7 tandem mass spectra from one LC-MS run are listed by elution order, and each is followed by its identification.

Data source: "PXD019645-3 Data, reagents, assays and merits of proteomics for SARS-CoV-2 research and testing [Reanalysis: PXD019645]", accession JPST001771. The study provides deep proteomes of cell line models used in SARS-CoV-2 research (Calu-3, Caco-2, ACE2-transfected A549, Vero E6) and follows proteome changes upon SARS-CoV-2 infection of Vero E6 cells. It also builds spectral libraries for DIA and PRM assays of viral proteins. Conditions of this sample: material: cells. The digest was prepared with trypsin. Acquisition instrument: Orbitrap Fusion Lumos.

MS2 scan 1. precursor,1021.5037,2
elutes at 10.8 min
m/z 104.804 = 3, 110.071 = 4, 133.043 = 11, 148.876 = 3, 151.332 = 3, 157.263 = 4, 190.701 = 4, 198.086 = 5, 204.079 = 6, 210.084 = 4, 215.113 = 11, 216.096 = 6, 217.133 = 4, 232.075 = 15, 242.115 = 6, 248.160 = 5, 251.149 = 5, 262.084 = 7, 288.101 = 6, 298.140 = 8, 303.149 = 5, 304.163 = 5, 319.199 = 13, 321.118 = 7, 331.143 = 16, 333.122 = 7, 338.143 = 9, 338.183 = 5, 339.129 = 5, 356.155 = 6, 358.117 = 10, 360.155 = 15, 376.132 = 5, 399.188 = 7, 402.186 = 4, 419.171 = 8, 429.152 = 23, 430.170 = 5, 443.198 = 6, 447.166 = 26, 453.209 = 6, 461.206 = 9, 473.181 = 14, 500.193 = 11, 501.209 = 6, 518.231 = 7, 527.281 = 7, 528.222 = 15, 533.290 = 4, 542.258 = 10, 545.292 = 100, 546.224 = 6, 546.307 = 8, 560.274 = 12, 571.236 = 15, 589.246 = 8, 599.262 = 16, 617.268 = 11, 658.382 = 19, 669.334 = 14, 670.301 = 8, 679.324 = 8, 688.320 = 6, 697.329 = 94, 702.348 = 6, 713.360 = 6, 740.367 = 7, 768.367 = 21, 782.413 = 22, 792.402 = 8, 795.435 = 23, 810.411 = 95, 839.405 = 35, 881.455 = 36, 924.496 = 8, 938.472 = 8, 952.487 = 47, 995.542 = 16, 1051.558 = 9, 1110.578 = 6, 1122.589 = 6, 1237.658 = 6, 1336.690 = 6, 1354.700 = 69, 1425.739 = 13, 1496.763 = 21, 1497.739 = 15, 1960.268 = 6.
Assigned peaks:
| m/z | ion |
|---|---|
| 248.160 | y2 +TK |
| 319.199 | y3 +A |
| 545.292 | y5 +PE |
| 658.382 | y6 +I |
| 795.435 | y7 +H |
| 995.542 | y9 +TV |
| 1110.578 | y10 +D |
| 1354.700 | y12 +PF |
| 1425.739 | y13 +A |
| 713.360 | y13++ |
| 1496.763 | y14 +A |
| 216.096 | b3 +GGT |
| 376.132 | b4 +C[Carbamidomethyl] |
| 447.166 | b5 +A |
| 546.224 | b6 +V |
| 617.268 | b7 +A |
| 688.320 | b8 +A |
| 1497.739 | b15 |
| 527.281 | y5-H2O |
| 1336.690 | y12-H2O |
| 669.334 | y12-NH3++ |
| 198.086 | b3-H2O |
| 358.117 | b4-H2O |
| 429.152 | b5-H2O |
| 528.222 | b6-H2O |
| 599.262 | b7-H2O |
| 670.301 | b8-H2O |
| 740.367 | b15-H2O++ |
| 419.171 | a5 |
| 298.140 | int. PEA |
| 331.143 | int. C[Carbamidomethyl]AV |
| 333.122 | int. TC[Carbamidomethyl]A |
| 338.183 | int. TVH |
| 360.155 | int. PFD |
| 399.188 | int. PEAT |
| 453.209 | int. DTVH |
| 461.206 | int. PFDT |
| 560.274 | int. PFDTV |
| 697.329 | int. PFDTVH |
| 110.071 | Imm-H |
| 133.043 | Imm-C(cam) |
Candidate sequences:
1. GGTC[Carbamidomethyl]AVAAPFDTVHIPEATK (0.99)
Backbone bonds with an ion: 13 of 19

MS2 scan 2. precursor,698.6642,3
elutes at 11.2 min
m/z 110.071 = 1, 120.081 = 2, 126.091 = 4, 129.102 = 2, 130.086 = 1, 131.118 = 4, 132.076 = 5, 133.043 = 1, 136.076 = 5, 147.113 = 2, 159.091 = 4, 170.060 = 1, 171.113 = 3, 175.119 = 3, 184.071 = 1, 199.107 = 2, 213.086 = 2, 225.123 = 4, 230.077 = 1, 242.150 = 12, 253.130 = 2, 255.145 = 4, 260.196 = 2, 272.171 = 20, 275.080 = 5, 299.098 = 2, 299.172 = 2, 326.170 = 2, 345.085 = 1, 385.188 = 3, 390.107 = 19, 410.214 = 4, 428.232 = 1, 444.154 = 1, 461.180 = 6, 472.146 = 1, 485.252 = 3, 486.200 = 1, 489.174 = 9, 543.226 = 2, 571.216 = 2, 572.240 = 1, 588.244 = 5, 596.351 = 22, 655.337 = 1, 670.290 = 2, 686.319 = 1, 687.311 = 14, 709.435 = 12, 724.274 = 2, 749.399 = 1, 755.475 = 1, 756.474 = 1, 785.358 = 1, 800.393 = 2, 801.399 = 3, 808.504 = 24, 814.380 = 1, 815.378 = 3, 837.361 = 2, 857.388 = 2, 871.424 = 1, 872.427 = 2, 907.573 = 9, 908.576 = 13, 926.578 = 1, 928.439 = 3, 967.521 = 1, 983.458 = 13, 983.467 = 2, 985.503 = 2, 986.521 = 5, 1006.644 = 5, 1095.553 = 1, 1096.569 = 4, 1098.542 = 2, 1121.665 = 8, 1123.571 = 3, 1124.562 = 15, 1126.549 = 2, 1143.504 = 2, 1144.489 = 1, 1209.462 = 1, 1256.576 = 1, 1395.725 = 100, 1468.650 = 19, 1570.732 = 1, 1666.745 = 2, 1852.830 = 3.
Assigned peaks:
| m/z | ion |
|---|---|
| 147.113 | y1 +K |
| 260.196 | y2 +I |
| 655.337 | y5 +HEE |
| 815.378 | y6 +C[Carbamidomethyl] |
| 983.458 | y8 +PA |
| 1143.504 | y9 +C[Carbamidomethyl] |
| 572.240 | y9++ |
| 1256.576 | y10 +L |
| 686.319 | y11++ +D |
| 1468.650 | y12 +P |
| 785.358 | y13++ +T |
| 1666.745 | y14 +P |
| 1852.830 | y15 +W |
| 242.150 | b2 +LQ |
| 428.232 | b3 +W |
| 129.102 | y1-H2O |
| 130.086 | y1-NH3 |
| 225.123 | b2-NH3 |
| 410.214 | b3-H2O |
| 110.071 | Imm-H |
| 133.043 | Imm-C(cam) |
| 159.091 | Imm-W |
Candidate sequences:
1. LQWPTPDLC[Carbamidomethyl]PAC[Carbamidomethyl]HEEIK (0.99)
Backbone bonds with an ion: 12 of 16

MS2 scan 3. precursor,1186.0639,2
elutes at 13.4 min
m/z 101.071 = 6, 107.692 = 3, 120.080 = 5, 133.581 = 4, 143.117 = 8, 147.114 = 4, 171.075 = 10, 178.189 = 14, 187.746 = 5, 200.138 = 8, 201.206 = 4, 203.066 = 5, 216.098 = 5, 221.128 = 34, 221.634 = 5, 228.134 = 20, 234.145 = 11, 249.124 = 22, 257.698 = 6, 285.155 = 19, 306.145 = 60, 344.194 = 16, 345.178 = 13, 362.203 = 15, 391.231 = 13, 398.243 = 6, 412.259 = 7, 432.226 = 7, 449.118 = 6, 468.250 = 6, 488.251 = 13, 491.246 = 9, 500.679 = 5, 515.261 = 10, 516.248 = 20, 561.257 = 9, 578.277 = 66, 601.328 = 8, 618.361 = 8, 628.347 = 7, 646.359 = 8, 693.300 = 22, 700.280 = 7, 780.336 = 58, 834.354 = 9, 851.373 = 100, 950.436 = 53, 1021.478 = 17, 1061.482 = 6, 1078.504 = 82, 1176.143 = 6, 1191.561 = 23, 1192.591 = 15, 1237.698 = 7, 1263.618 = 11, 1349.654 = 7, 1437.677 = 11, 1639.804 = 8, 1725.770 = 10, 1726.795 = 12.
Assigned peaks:
| m/z | ion |
|---|---|
| 147.114 | y1 +K |
| 234.145 | y2 +S |
| 362.203 | y3 +Q |
| 491.246 | y4 +E |
| 578.277 | y5 +S |
| 693.300 | y6 +D |
| 780.336 | y7 +S |
| 851.373 | y8 +A |
| 950.436 | y9 +V |
| 1021.478 | y10 +A |
| 1078.504 | y11 +G |
| 1349.654 | y14 +SAL |
| 1725.770 | y18 |
| 249.124 | b2 +TF |
| 306.145 | b3 +G |
| 646.359 | b6 +LNL |
| 344.194 | y3-H2O |
| 345.178 | y3-NH3 |
| 561.257 | y5-NH3 |
| 834.354 | y8-NH3 |
| 1061.482 | y11-NH3 |
| 515.261 | b5-H2O |
| 516.248 | b5-NH3 |
| 628.347 | b6-H2O |
| 221.128 | a2 |
| 618.361 | a6 |
| 200.138 | int. LN-CO |
| 203.066 | int. SD |
| 216.098 | int. QS |
| 228.134 | int. LN |
| 285.155 | int. GLN |
| 432.226 | int. FGLN |
| 101.071 | Imm-Q |
| 120.080 | Imm-F |
Candidate sequences:
1. TFGLNLSSDSSALGAVASDSEQSK (0.99)
Backbone bonds with an ion: 15 of 23

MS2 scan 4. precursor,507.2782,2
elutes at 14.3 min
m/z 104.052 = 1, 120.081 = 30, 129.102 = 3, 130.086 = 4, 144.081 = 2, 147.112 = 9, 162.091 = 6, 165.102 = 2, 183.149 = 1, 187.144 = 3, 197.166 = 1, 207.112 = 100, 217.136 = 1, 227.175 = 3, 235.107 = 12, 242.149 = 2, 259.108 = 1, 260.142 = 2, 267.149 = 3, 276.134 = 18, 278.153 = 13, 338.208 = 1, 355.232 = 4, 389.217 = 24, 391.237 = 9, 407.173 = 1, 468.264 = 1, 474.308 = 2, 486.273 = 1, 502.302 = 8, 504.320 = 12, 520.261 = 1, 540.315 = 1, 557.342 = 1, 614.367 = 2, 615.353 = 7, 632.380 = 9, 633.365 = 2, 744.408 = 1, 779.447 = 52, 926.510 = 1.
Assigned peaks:
| m/z | ion |
|---|---|
| 147.112 | y1 +K |
| 278.153 | y2 +M |
| 391.237 | y3 +L |
| 504.320 | y4 +L |
| 632.380 | y5 +Q |
| 779.447 | y6 +F |
| 926.510 | y7 +F |
| 235.107 | b2 +SF |
| 129.102 | y1-H2O |
| 130.086 | y1-NH3 |
| 260.142 | y2-H2O |
| 615.353 | y5-NH3 |
| 207.112 | a2 |
| 227.175 | int. LL |
| 242.149 | int. QL |
| 276.134 | int. FQ |
| 355.232 | int. QLL |
| 389.217 | int. FQL |
| 486.273 | int. QLLM |
| 502.302 | int. FQLL |
| 104.052 | Imm-M |
| 120.081 | Imm-F |
Candidate sequences:
1. SFFQLLMK (0.99)
Backbone bonds with an ion: 7 of 7

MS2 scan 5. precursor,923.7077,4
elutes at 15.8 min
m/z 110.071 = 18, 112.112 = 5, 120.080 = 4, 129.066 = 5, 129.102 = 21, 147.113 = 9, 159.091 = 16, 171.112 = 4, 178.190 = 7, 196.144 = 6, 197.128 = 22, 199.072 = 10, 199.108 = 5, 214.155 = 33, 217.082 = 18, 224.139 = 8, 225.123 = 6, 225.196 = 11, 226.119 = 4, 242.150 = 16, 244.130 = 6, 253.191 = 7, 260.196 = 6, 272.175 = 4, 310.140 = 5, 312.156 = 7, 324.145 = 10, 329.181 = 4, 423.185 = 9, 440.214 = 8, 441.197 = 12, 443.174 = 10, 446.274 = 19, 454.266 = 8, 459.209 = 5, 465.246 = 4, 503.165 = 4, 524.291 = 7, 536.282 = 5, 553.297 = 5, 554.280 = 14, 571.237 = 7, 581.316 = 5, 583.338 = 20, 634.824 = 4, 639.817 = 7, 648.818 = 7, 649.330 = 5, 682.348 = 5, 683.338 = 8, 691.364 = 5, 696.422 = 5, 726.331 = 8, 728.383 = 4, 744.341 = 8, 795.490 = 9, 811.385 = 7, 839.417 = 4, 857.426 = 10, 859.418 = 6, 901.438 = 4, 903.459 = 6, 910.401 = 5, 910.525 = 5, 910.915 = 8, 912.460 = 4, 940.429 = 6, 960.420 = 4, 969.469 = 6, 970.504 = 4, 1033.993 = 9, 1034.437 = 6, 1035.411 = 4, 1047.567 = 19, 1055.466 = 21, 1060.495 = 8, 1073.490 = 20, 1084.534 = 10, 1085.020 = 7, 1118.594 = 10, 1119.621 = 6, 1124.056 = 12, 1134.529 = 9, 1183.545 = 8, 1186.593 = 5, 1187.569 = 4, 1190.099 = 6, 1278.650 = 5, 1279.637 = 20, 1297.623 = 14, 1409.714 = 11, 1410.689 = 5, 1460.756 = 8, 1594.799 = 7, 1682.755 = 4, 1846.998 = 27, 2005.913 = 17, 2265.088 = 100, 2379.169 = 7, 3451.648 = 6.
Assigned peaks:
| m/z | ion |
|---|---|
| 147.113 | y1 +K |
| 260.196 | y2 +I |
| 446.274 | y3 +W |
| 583.338 | y4 +H |
| 696.422 | y5 +I |
| 795.490 | y6 +V |
| 910.525 | y7 +D |
| 1047.567 | y8 +H |
| 524.291 | y8++ |
| 1118.594 | y9 +A |
| 1460.756 | y12 +NDL |
| 969.469 | y16++ |
| 1033.993 | y17++ +E |
| 1084.534 | y18++ +T |
| 2265.088 | y19 +P |
| 242.150 | b2 +QL |
| 329.181 | b3 +S |
| 129.102 | y1-H2O |
| 839.417 | y14-NH3++ |
| 903.459 | y15-NH3++ |
| 1124.056 | y19-H2O++ |
| 224.139 | b2-H2O |
| 225.123 | b2-NH3 |
| 312.156 | b3-NH3 |
| 440.214 | b4-H2O |
| 441.197 | b4-NH3 |
| 553.297 | b5-H2O |
| 554.280 | b5-NH3 |
| 682.348 | b6-H2O |
| 683.338 | b6-NH3 |
| 811.385 | b7-H2O |
| 940.429 | b8-H2O |
| 1055.466 | b9-H2O |
| 1183.545 | b10-H2O |
| 1297.623 | b11-NH3 |
| 648.818 | b11-H2O++ |
| 1409.714 | b12-H2O |
| 1410.689 | b12-NH3 |
| 214.155 | a2 |
| 171.112 | int. PT-CO |
| 199.072 | int. SE-H2O |
| 199.108 | int. PT |
| 217.082 | int. SE |
| 244.130 | int. DK |
| 324.145 | int. HW |
| 443.174 | int. PTED |
| 459.209 | int. SEIE |
| 465.246 | int. HDVI |
| 503.165 | int. EEED |
| 571.237 | int. PTEDQ |
| 110.071 | Imm-H |
| 120.080 | Imm-F |
| 159.091 | Imm-W |
Candidate sequences:
1. QLSEIEEEDKLLPTEDQSFNDLAHDVIHWIK (0.99)
Backbone bonds with an ion: 16 of 30

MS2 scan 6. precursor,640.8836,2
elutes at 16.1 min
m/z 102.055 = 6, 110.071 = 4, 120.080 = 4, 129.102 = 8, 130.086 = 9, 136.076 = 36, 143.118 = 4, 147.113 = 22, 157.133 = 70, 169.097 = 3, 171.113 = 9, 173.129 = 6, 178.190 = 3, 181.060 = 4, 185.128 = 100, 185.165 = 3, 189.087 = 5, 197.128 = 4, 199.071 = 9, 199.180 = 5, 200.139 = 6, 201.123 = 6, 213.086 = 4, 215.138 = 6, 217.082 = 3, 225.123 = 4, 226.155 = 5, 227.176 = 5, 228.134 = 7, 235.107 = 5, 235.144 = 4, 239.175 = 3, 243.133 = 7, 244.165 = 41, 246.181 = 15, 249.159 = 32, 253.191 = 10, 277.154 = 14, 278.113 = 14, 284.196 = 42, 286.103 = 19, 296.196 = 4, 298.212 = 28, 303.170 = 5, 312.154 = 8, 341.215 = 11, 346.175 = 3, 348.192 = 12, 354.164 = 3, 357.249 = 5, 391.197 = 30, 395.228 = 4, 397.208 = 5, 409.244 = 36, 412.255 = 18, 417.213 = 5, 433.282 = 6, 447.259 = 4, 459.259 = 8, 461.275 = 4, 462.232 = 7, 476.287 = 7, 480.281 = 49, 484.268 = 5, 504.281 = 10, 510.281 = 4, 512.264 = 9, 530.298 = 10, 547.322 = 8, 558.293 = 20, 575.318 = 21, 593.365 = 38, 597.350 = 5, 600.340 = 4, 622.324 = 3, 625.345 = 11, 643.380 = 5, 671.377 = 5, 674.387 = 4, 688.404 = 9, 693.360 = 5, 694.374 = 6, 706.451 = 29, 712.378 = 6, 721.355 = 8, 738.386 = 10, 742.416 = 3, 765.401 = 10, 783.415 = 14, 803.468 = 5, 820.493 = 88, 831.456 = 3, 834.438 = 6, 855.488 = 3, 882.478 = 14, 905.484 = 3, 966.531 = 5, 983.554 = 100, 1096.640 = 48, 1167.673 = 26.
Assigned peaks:
| m/z | ion |
|---|---|
| 147.113 | y1 +K |
| 246.181 | y2 +V |
| 409.244 | y3 +Y |
| 480.281 | y4 +A |
| 593.365 | y5 +L |
| 706.451 | y6 +L |
| 820.493 | y7 +N |
| 983.554 | y8 +Y |
| 1096.640 | y9 +L |
| 1167.673 | y10 +A |
| 185.128 | b2 +LA |
| 298.212 | b3 +L |
| 461.275 | b4 +Y |
| 575.318 | b5 +N |
| 688.404 | b6 +L |
| 129.102 | y1-H2O |
| 130.086 | y1-NH3 |
| 803.468 | y7-NH3 |
| 966.531 | y8-NH3 |
| 558.293 | b5-NH3 |
| 671.377 | b6-NH3 |
| 157.133 | a2 |
| 433.282 | a4 |
| 547.322 | a5 |
| 199.180 | int. LL-CO |
| 200.139 | int. NL-CO |
| 227.176 | int. LL |
| 228.134 | int. NL |
| 235.107 | int. AY |
| 249.159 | int. LY-CO |
| 277.154 | int. LY |
| 278.113 | int. YN |
| 341.215 | int. NLL |
| 348.192 | int. ALY |
| 391.197 | int. LYN |
| 412.255 | int. NLLA |
| 447.259 | int. LAYV |
| 462.232 | int. ALYN |
| 504.281 | int. LYNL |
| 136.076 | Imm-Y |
Candidate sequences:
1. LALYNLLAYVK (0.99)
Backbone bonds with an ion: 10 of 10

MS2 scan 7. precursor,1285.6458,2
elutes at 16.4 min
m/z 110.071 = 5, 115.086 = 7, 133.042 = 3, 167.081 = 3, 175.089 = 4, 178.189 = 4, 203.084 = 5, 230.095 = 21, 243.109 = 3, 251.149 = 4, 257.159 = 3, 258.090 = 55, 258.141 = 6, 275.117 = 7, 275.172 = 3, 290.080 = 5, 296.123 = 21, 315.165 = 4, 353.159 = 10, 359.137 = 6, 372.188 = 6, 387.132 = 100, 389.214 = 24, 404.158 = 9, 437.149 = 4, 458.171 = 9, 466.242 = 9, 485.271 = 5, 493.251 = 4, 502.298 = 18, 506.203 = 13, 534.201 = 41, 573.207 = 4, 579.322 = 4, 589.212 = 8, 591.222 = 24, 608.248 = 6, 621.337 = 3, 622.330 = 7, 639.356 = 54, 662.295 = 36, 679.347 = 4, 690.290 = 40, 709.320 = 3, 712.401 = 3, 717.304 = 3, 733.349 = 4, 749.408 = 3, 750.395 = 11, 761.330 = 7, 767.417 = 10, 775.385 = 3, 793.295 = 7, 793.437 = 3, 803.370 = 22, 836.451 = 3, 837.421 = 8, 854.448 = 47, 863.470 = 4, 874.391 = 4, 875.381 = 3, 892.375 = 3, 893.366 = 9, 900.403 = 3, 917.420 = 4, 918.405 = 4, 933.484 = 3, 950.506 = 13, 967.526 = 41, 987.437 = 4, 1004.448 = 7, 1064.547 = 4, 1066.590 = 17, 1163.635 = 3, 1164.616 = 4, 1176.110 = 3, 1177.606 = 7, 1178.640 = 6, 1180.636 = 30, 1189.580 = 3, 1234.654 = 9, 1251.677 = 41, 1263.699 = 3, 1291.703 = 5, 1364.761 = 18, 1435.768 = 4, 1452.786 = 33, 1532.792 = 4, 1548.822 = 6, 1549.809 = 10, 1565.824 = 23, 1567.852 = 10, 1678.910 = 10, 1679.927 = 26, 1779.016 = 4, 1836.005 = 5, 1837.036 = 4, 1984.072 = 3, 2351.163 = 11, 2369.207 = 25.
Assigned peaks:
| m/z | ion |
|---|---|
| 275.172 | y2 +QK |
| 389.214 | y3 +N |
| 502.298 | y4 +L |
| 639.356 | y5 +H |
| 767.417 | y6 +Q |
| 854.448 | y7 +S |
| 967.526 | y8 +L |
| 1066.590 | y9 +V |
| 1180.636 | y10 +N |
| 1251.677 | y11 +A |
| 1364.761 | y12 +L |
| 1565.824 | y14 +NS |
| 1678.910 | y15 +L |
| 203.084 | b2 +MA |
| 589.212 | b5 +PC[Carbamidomethyl]E |
| 793.295 | b7 +FG |
| 892.375 | b8 +V |
| 257.159 | y2-H2O |
| 258.141 | y2-NH3 |
| 372.188 | y3-NH3 |
| 485.271 | y4-NH3 |
| 622.330 | y5-NH3 |
| 750.395 | y6-NH3 |
| 836.451 | y7-H2O |
| 837.421 | y7-NH3 |
| 950.506 | y8-NH3 |
| 1163.635 | y10-NH3 |
| 1234.654 | y11-NH3 |
| 1548.822 | y14-NH3 |
| 2351.163 | y21-NH3 |
| 1176.110 | y21-NH3++ |
| 987.437 | b9-H2O |
| 175.089 | a2 |
| 315.165 | int. LNS |
| 353.159 | int. SQH |
| 387.132 | int. PC[Carbamidomethyl]E |
| 437.149 | int. C[Carbamidomethyl]EF |
| 458.171 | int. APC[Carbamidomethyl]E |
| 466.242 | int. LSQH |
| 493.251 | int. QHLN |
| 534.201 | int. PC[Carbamidomethyl]EF |
| 591.222 | int. PC[Carbamidomethyl]EFG |
| 690.290 | int. PC[Carbamidomethyl]EFGV |
| 110.071 | Imm-H |
| 133.042 | Imm-C(cam) |
Candidate sequences:
1. MAPC[Carbamidomethyl]EFGVLNSLANVLSQHLNQK (0.99)
Backbone bonds with an ion: 16 of 22